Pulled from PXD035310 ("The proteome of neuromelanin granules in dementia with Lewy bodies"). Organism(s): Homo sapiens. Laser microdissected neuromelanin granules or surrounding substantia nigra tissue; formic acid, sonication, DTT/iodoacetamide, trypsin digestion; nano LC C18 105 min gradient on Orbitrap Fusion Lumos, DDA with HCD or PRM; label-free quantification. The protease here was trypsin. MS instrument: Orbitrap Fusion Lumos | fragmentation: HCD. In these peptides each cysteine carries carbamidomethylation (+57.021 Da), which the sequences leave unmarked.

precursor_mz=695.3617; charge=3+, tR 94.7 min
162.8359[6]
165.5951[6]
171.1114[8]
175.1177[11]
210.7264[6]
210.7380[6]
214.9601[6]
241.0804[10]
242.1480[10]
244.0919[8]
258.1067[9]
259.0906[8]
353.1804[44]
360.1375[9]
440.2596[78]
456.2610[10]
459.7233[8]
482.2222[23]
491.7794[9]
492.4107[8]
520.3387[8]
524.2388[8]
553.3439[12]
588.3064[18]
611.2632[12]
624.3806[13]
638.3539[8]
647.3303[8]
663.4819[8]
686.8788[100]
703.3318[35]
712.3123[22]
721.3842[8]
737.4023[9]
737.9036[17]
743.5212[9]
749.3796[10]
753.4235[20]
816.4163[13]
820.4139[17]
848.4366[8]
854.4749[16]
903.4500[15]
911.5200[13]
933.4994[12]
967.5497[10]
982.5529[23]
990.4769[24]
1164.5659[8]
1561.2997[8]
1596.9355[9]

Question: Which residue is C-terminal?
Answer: R = arginine.

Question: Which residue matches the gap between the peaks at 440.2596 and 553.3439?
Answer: The separation is 113.0843, consistent with leucine or isoleucine (L/I) at residue mass 113.0841.

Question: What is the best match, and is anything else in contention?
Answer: {"(pyro)-QLQEETPPGGPLTEALPPAR": "99%"}

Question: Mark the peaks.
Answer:
m/z 686.8788: y14^2
m/z 440.2596: y4
m/z 353.1804: b3
m/z 482.2222: b4
m/z 712.3123: b6
m/z 753.4235: y7
m/z 854.4749: y8
m/z 624.3806: y6
m/z 553.3439: y5
m/z 611.2632: b5
m/z 175.1177: y1
m/z 967.5497: y9
m/z 241.0804: internal EE-H2O
m/z 242.1480: internal LQ
m/z 737.4023: y15^2
m/z 360.1375: internal EET
m/z 258.1067: internal QE
m/z 259.0906: internal EE
m/z 638.3539: y13^2